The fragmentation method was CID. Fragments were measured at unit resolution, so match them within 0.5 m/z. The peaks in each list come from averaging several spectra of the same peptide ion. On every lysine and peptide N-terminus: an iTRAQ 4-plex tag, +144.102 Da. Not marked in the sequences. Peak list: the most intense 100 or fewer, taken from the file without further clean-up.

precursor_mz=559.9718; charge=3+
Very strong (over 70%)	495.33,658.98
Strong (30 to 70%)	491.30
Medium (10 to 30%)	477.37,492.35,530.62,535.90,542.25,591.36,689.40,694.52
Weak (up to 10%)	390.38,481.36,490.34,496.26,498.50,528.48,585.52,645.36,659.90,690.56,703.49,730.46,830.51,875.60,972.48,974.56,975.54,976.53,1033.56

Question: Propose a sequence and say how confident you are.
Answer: RTQDGGTEVVEAK
Certainty: 99%

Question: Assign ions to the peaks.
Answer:
m/z 491.30: y3 +EAK
m/z 689.40: y5 +VV
m/z 976.53: y8 +GTE
m/z 1033.56: y9 +G
m/z 645.36: b4
m/z 495.33: b8²⁺
m/z 658.98: b11²⁺ +VVE
m/z 694.52: b12²⁺ +A
m/z 972.48: b8-NH3
m/z 535.90: b9-H2O²⁺
m/z 585.52: b10-H2O²⁺
m/z 492.35: y3 iso1